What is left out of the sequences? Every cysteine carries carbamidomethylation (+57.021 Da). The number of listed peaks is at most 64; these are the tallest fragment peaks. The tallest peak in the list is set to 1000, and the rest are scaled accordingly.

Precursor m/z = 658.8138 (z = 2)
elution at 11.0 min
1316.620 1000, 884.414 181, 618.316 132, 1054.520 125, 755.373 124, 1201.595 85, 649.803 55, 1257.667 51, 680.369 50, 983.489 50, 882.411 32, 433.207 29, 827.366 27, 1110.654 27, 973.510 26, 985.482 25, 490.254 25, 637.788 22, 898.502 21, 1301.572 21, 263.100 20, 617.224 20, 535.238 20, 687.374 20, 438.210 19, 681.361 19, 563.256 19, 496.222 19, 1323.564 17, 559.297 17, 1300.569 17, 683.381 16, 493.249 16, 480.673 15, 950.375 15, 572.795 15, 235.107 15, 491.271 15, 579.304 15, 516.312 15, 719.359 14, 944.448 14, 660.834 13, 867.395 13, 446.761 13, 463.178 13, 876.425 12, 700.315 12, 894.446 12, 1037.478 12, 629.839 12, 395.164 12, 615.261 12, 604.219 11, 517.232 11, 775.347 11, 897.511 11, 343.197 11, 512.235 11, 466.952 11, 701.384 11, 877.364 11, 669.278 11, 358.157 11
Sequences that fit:
  DFAVEHQSVER (confidence 99%)
Mods: none
Monoisotopic mass: 1315.6157 Da
Error: -2.0 ppm
Backbone bonds with an ion: 7 of 10
Measured neutral mass: 1315.613 Da
Cleavage: one end was not made by the enzyme
Fragment assignments: y4 = 490.254, y5 = 618.316, y6 = 755.373, y7 = 884.414, y8 = 983.489, y9 = 1054.520, y10 = 1201.595, b2 = 263.100, b4 = 433.207, b7 = 827.366, y7-NH3 = 867.395, y9-NH3 = 1037.478, a2 = 235.107, precursor-H2O^2 = 649.803, precursor = 1316.620, int(EHQ) = 395.164

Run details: The protease used was trypsin. Analysis was carried out on timsTOF Pro.